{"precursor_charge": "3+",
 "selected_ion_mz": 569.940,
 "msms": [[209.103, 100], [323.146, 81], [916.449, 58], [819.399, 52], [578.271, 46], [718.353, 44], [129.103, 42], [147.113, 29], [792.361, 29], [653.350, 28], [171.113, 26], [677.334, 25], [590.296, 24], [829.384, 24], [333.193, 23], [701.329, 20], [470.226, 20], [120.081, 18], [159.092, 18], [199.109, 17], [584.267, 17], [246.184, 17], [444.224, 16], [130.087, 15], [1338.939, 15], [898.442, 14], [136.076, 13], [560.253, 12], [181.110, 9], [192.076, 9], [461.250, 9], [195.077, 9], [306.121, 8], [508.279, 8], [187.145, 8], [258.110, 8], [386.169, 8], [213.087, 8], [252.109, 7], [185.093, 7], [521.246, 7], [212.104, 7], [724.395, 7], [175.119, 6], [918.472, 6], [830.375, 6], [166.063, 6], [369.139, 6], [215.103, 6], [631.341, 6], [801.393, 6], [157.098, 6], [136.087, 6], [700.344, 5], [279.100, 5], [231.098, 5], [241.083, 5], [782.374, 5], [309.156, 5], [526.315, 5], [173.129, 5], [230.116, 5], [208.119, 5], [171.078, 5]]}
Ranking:
- AHNPTGVDPTQEQWK [0.99]
Modified residues: none
Matched intensity: 77%
Backbone bonds with an ion: 12 of 14
Measured neutral mass: 1706.798 Da
Cleavage: one end was not made by the enzyme
Residues the ladder does not order: A1-H2, P4-T5
Ions assigned: y1-H2O 129.103 | y1-NH3 130.087 | y1 147.113 | int(GV) 157.098 | immonium W 159.092 | int(PT-CO) 171.113 | a2 181.110 | int(DP-CO) 185.093 | int(PT) 199.109 | b2 209.103 | int(NP) 212.104 | int(DP) 213.087 | int(VD) 215.103 | int(HN) 252.109 | int(QE) 258.110 | b3-NH3 306.121 | b3 323.146 | y2 333.193 | int(QEQ) 386.169 | y3-NH3 444.224 | y3 461.250 | int(PTGVD) 470.226 | b5 521.246 | b6-H2O 560.253 | b6 578.271 | int(PTQEQ) 584.267 | y4 590.296 | b7 677.334 | y5-H2O 700.344 | y5-NH3 701.329 | y5 718.353 | b8 792.361 | y6-H2O 801.393 | y6 819.399 | y7-H2O 898.442 | y7 916.449

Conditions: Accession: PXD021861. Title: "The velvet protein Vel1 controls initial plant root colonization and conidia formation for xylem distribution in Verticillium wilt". Sample from Verticillium dahliae JR2. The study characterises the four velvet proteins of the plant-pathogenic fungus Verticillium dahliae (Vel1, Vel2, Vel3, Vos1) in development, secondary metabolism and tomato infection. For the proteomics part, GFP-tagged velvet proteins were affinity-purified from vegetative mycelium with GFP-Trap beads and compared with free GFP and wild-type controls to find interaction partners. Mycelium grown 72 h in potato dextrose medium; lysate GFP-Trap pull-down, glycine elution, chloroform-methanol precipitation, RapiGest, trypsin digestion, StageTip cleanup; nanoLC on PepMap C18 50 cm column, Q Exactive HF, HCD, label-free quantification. Experimental condition: strain: JR2; material: mycelium; medium: potato dextrose medium; time: 72 h growth; extract: GFP-Trap affinity pull-down. Proteins were digested with trypsin. Instrument | Q Exactive HF. Fragments with a clear isotope pattern were recalculated as singly charged ions.